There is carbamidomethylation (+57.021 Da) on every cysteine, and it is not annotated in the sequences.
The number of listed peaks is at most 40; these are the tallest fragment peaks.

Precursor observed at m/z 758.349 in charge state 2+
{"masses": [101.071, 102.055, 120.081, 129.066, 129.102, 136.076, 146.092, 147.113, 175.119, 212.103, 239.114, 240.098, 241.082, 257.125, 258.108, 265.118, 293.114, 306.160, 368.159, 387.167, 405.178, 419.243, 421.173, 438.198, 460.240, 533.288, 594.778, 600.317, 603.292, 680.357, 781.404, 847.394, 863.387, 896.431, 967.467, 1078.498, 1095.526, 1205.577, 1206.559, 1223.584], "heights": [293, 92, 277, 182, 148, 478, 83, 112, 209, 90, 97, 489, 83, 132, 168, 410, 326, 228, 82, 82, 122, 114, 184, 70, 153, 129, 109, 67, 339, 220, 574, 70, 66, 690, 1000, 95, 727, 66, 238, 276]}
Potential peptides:
1) YEQQADTFNIMR (0.99)
Chemical formula: C65H98N18O22S
Share of listed intensity explained: 83%
Bond coverage: 10 of 11
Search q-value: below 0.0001
Neutral mass: 1514.683 Da
Order not fixed by the main ion series: Y1-E2
Interpreted peaks: 101.07 is Imm-Q, 102.06 is Imm-E, 120.08 is Imm-F, 136.08 is Imm-Y, 175.12 is y1, 240.10 is int. EQ-H2O, 257.13 is int. QQ, 258.11 is int. EQ, 265.12 is a2, 293.11 is b2, 306.16 is y2, 419.24 is y3, 421.17 is b3, 533.29 is y4, 603.29 is y10-H2O(2+), 680.36 is y5, 781.40 is y6, 896.43 is y7, 967.47 is y8, 1078.50 is y9-NH3, 1095.53 is y9, 1205.58 is y10-H2O, 1206.56 is y10-NH3, 1223.58 is y10

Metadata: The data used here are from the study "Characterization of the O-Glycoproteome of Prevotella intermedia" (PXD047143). The material is from Prevotella intermedia ATCC 25611 = DSM 20706. Sample conditions: strain: ATCC 25611. Protease: trypsin. Instrument used: Orbitrap Fusion Lumos.